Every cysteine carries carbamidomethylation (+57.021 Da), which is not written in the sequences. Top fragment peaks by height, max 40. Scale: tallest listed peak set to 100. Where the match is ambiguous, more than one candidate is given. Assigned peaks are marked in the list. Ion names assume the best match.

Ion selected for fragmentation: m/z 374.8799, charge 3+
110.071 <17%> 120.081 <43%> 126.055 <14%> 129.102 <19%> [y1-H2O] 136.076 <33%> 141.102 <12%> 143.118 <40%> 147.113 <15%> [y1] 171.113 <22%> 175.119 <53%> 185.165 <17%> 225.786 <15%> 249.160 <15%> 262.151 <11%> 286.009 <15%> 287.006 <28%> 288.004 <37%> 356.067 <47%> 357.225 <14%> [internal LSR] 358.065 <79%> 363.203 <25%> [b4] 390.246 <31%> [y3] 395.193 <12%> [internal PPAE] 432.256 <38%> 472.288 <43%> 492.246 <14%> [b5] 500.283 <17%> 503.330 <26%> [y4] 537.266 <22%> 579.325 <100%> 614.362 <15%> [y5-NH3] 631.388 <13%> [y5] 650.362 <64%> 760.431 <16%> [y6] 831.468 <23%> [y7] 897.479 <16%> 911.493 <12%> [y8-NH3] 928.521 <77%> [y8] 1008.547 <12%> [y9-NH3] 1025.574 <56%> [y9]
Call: PPPAEQLSRK
Probability correct: 99%
Next best: -
Chemical formula: C49H83N15O15 | Theoretical neutral mass: 1121.6193 Da | Precursor mass error: -1.3 ppm | Explained intensity: 32% | Bonds covered: 8 of 9 | Specificity: one end was not made by the enzyme

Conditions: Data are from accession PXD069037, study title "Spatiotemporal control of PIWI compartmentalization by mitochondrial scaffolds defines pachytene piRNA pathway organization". The sample was obtained from Mus musculus. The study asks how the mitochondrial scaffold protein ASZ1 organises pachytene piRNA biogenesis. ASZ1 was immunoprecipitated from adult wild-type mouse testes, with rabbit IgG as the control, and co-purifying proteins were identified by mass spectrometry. The sample: material: testis; genotype: wild type; time: adult; extract: immunoprecipitate. Digestion enzyme: trypsin. Spectra were acquired on Q Exactive. The software merged each recognised isotope cluster into one peak at charge 1.